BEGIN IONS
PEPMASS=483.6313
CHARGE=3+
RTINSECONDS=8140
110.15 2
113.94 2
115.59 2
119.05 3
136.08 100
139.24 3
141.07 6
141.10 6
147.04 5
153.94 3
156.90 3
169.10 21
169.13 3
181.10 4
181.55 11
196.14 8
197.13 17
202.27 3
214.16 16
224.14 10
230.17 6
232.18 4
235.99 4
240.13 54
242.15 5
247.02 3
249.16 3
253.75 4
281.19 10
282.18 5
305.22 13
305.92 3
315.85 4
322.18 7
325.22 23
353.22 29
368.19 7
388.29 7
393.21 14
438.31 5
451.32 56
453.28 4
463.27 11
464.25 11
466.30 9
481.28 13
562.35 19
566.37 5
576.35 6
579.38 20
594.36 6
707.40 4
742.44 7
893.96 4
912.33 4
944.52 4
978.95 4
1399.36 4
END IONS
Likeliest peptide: QLPAAILYQK(tmtpro)
Conf.: 99%
Modifications: a TMTpro tag on K10; Calculated monoisotopic mass: 1447.8723 Da; Matched intensity: 71%; Measured neutral mass: 1447.872 Da
Assignments:
- y1, 451.32
- y2, 579.38
- y3, 742.44
- b2, 242.15
- b5, 481.28
- b6, 594.36
- y2-NH3, 562.35
- b2-H2O, 224.14
- b3-NH3, 322.18
- b4-NH3, 393.21
- b5-H2O, 463.27
- b5-NH3, 464.25
- b6-H2O, 576.35
- a2, 214.16
- a5, 453.28
- a6, 566.37
- internal PA-CO, 141.10
- internal PA, 169.10
- internal PAA, 240.13
- internal LPA, 282.18
- internal LPAA, 353.22
- internal PAAIL, 466.30
- imm(Y), 136.08
- whole tag, 305.22

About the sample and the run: Sample species: Mus musculus. The study asks whether chronic fluoxetine treatment in young adulthood changes the synaptic proteome of the cerebral cortex in the Ts65Dn Down syndrome mouse model compared with euploid littermates. Male trisomic and euploid mice received fluoxetine or water from 28 to 88 days of age (4 per group), and synaptic fractions were compared by multiplexed quantitative proteomics. Sample details: strain: Ts65Dn x B6C3F1 offspring; material: cerebral cortex synaptic fraction; extract: Triton-insoluble synaptic fraction. Proteins were digested with trypsin. Mass spectrometer: Orbitrap Fusion.